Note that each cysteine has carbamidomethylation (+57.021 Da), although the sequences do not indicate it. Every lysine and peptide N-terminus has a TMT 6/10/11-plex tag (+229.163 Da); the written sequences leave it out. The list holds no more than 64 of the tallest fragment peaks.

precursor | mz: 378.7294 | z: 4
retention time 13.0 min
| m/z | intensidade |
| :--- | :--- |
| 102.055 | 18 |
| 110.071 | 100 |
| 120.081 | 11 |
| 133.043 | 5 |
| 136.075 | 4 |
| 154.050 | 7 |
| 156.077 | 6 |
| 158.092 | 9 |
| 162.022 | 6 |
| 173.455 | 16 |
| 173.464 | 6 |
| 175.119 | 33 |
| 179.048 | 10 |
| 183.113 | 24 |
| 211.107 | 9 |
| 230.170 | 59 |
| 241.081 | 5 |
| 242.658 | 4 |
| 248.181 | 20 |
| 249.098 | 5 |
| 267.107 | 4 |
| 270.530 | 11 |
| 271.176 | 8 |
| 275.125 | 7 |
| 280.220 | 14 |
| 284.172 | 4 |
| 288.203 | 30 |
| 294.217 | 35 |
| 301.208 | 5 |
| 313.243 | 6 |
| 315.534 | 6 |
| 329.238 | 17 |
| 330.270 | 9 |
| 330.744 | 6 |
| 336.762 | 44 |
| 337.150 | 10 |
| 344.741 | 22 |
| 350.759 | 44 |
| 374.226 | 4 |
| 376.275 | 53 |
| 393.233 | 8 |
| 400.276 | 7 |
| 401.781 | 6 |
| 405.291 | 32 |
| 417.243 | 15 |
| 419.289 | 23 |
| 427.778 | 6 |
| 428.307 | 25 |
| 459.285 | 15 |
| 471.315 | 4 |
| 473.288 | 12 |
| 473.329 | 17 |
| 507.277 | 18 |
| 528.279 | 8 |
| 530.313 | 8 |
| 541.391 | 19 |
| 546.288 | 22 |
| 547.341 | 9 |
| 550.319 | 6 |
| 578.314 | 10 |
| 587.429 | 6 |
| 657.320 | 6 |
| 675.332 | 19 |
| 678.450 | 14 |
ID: KLHEEELR (99%)
Modifications: only the fixed ones | Elemental formula: C61[13C]8H116N16[15N]2O19 | Theoretical neutral mass: 1510.8873 Da | Intensity explained: 44% | Backbone bonds with an ion: 7 of 7 | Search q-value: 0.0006 | Source protein: Peripherin (PRPH, P41219) | Residues: 230-237 | Organism: Homo sapiens | Measured neutral mass: 1510.888 Da
What each peak is:
175.119 → y_1 +R
288.203 → y_2 +L
417.243 → y_3 +E
546.288 → y_4 +E
675.332 → y_5 +E
587.429 → b_1 +K
294.217 → b_1 2+
350.759 → b_2 2+ +L
419.289 → b_3 2+ +H
158.092 → y_1-NH3
271.176 → y_2-NH3
528.279 → y_4-H2O
657.320 → y_5-H2O
374.226 → precursor-H2O 4+
102.055 → imm E
110.071 → imm H
230.170 → whole tag

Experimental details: The material is from Homo sapiens. Experimental condition: material: sperm from semen; clinical group: normal. Digestion protease: trypsin. For these measurements the instrument was Orbitrap Fusion and fragmentation was done by HCD.